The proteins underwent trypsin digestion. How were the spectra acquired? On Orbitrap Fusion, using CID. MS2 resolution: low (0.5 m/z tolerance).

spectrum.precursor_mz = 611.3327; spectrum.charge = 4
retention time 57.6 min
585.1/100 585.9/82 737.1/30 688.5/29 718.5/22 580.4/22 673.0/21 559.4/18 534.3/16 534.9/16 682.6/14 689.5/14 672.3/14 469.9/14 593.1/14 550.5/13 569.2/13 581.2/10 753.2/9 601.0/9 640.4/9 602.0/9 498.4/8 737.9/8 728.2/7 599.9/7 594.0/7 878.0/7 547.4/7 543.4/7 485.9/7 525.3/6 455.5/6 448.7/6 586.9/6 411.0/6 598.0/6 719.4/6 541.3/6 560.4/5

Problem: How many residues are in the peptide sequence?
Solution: 22 residues.

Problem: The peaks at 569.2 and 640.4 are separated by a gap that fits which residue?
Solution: The difference is 71.2, which corresponds to alanine (A), residue mass 71.0.

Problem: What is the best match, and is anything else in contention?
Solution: GKLFLEPGQEIYEGQLAGIHSR - firm, 99%

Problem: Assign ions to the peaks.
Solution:
569.2	y5
640.4	y6
469.9	y9²⁺
672.3	y12²⁺
737.1	y13²⁺
878.0	y16²⁺
559.4	b5
550.5	b10²⁺
534.3	y10²⁺ or y14³⁺
688.5	b6 or b12²⁺
753.2	b13²⁺ or y20³⁺
560.4	b5 M+1

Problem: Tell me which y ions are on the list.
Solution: y5, y6, y9, y12, y13 and y16.

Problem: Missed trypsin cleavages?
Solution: 1 in total, after K2.